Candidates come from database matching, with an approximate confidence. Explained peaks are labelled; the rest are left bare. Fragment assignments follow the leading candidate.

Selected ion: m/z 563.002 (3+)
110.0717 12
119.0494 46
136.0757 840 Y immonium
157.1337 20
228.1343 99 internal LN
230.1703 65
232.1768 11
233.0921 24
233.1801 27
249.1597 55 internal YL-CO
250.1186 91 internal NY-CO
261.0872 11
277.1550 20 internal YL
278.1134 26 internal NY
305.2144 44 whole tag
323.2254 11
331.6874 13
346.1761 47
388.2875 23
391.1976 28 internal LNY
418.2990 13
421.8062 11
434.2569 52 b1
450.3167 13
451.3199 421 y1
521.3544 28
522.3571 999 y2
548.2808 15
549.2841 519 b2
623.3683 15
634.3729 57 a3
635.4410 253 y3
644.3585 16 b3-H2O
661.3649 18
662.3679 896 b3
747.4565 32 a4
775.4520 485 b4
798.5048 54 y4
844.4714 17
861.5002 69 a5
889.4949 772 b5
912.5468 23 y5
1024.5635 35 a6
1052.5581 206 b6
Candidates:
1) [+304.2071]-EDILNYLAK[+304.2071] (0.99)
Chemical formula: C65[13C]14H129N13[15N]4O22
Calculated mass: 1685.9849 Da
Bond coverage: 8 of 8
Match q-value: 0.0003
Measured neutral mass: 1685.984 Da

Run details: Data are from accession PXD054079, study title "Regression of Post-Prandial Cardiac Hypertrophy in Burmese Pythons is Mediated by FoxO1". The biological material was derived from Python bivittatus. Experimental condition: material: heart ventricle tissue; mixed: pooled feeding timepoints (TMT multiplex). The peptides result from digestion with trypsin. The measurements were made on Q Exactive HF-X. Fragments with a clear isotope pattern were recalculated as singly charged ions.